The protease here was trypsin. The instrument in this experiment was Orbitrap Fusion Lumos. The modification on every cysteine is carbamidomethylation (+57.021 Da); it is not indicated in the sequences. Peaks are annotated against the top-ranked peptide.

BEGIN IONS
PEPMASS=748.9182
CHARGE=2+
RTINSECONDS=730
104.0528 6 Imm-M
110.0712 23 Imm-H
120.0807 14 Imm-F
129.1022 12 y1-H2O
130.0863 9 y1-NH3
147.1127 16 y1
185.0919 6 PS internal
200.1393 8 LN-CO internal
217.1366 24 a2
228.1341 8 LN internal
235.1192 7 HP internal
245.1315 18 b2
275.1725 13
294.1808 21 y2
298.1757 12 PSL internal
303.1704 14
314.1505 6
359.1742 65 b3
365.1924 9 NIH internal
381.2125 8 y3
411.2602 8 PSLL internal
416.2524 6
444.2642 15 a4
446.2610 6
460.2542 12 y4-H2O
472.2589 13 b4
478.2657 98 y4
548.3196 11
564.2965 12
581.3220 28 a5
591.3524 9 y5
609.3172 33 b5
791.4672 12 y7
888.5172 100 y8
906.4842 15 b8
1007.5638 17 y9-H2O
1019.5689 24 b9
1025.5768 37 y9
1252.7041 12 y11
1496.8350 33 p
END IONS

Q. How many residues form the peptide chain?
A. Number of residues: 13.

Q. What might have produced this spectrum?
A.
1. MLNIHPSLLPSFK (confident, 99%)

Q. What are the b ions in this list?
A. b2, b3, b4, b5, b8 and b9.

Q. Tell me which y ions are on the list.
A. y1, y2, y3, y4, y5, y7, y8, y9 and y11.

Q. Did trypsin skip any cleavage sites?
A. The peptide contains none.